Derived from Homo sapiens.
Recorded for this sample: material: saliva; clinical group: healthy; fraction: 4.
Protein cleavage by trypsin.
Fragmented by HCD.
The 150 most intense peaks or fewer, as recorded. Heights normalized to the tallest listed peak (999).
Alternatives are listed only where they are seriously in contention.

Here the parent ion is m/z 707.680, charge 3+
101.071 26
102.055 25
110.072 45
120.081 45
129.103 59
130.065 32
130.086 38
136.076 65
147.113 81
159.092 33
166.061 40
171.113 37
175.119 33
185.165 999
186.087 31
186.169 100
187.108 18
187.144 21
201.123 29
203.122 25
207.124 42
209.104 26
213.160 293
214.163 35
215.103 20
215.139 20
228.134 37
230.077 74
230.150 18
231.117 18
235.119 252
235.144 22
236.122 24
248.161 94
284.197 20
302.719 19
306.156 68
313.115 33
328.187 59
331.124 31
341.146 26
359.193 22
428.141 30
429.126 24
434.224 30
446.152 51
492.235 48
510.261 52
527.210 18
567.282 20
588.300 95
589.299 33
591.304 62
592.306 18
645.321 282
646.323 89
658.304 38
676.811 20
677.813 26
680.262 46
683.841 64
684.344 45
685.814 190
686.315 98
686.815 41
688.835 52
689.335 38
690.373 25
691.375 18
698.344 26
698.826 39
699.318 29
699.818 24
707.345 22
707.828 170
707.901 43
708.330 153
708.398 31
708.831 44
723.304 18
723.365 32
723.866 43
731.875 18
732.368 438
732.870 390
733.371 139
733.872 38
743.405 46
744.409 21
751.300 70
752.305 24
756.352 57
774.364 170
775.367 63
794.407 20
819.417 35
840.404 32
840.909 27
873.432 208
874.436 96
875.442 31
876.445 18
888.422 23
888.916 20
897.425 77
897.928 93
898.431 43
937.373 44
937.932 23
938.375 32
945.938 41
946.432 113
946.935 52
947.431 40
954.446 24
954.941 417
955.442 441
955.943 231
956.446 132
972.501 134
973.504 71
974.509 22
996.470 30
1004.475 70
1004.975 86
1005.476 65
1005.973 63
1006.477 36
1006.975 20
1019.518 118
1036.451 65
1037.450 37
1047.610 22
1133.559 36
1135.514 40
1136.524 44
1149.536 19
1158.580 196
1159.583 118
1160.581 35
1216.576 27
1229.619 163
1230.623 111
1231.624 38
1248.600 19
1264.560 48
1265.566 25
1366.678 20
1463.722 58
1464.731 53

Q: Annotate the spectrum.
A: 147.113 [y1 +K], 248.161 [y2 +T], 434.224 [y4 +GE], 588.300 [y6 +PG], 645.321 [y7 +G], 774.364 [y8 +Q[+0.9840]], 873.432 [y9 +V], 972.501 [y10 +V], 1158.580 [y11 +W], 1229.619 [y12 +A], 1366.678 [y13 +H], 683.841 [y13 2+], 1463.722 [y14 +P], 732.368 [y14 2+], 840.404 [y16 2+ +TD], 897.425 [y17 2+ +N], 954.941 [y18 2+ +D], 1004.475 [y19 2+ +V], 213.160 [b2 +LV], 328.187 [b3 +D], 658.304 [b6 +NTD], 1149.536 [b10], 1248.600 [b11 +V], 129.103 [y1-H2O], 130.086 [y1-NH3], 230.150 [y2-H2O], 359.193 [y3-H2O], 209.104 [y4-NH3 2+], 756.352 [y8-H2O], 723.365 [y14-H2O 2+], 888.422 [y17-H2O 2+], 945.938 [y18-H2O 2+], 946.432 [b9-NH3], 185.165 [a2], 187.108 [internal VD-CO], 207.124 [internal PH-CO], 215.103 [internal VD], 230.077 [internal DN], 235.119 [internal PH], 306.156 [internal PHA], 313.115 [internal DNT-H2O], 331.124 [internal DNT], 341.146 [internal Q[+0.9840]GPG], 446.152 [internal DNTD], 492.235 [internal PHAW], 591.304 [internal PHAWV], 690.373 [internal PHAWVV], 102.055 [immonium E], 110.072 [immonium H], 159.092 [immonium W], 186.169 [a2 iso1], 214.163 [b2 iso1], 236.122 [internal PH iso1], 589.299 [y6 iso1], 592.306 [internal PHAWV iso1], 646.323 [y7 iso1], 684.344 [y13 2+ iso1], 691.375 [internal PHAWVV iso1], 723.866 [y14-H2O 2+ iso1], 732.870 [y14 2+ iso1], 733.371 [y14 2+ iso2], 733.872 [y14 2+ iso3], 775.367 [y8 iso1], 840.909 [y16 2+ iso1], 874.436 [y9 iso1], 875.442 [y9 iso2], 876.445 [y9 iso3], 897.928 [y17 2+ iso1], 898.431 [y17 2+ iso2], 947.431 [b9-NH3 iso1], 955.442 [y18 2+ iso1], 955.943 [y18 2+ iso2], 956.446 [y18 2+ iso3], 973.504 [y10 iso1], 974.509 [y10 iso2], 1004.975 [y19 2+ iso1], 1005.476 [y19 2+ iso2], 1005.973 [y19 2+ iso3], 1159.583 [y11 iso1], 1160.581 [y11 iso2], 1230.623 [y12 iso1], 1231.624 [y12 iso2], 1464.731 [y14 iso1]

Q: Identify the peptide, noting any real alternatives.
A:
#1 LVDNTDPHAWVVQ[+0.9840]GPGGETK (near certain)

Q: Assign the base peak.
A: m/z 185.165 represents a2, namely the first 2 residues (LV), charge 1+, minus CO.